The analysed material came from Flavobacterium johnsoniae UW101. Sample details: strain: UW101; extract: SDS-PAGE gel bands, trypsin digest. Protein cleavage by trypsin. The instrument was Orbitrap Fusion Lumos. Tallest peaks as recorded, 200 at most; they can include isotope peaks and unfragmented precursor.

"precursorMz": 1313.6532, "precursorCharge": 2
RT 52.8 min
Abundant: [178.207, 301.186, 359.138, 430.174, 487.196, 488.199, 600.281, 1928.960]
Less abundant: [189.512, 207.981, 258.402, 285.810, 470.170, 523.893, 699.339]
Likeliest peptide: (+26.02)-M(+15.99)ANAGLVPSDVTQAIAEQSLESAPGK (tentative)
What each peak is:
301.186 → y3
359.138 → b3
430.174 → b4
470.170 → b5-NH3
487.196 → b5
488.199 → b5 M+1
600.281 → b6